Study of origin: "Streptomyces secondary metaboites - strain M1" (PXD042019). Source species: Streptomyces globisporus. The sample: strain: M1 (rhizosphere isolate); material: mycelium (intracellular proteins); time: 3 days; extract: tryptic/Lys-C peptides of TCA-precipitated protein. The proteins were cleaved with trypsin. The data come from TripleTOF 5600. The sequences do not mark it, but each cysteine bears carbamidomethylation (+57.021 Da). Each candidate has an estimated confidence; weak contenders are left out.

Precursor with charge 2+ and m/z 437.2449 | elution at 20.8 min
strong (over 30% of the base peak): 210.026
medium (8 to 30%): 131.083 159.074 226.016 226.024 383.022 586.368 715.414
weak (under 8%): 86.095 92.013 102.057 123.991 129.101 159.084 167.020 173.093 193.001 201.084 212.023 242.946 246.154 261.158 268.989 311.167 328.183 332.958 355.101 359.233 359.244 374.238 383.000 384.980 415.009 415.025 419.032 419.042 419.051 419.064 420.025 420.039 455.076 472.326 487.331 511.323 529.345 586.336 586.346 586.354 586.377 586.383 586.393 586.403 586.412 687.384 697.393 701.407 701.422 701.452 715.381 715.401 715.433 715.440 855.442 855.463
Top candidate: SAEGGLLAR
Estimated confidence: almost certain
Formula: C36H64N12O13 | Theoretical neutral mass: 872.4716 Da | Mass error: +4.2 ppm | Explained intensity: 18% | Backbone bonds with an ion: 6 of 8 | From protein: Phosphoenolpyruvate carboxylase (ppc, A0A927BHP2) | Taxon: Streptomyces globisporus | Measured neutral mass: 872.475 Da
Annotation:
mz,ion
86.095,immonium L/I
131.083,a2
159.074,b2
246.154,y2
359.244,y3
472.326,y4
529.345,y5
586.368,y6
697.393,y7-H2O
715.414,y7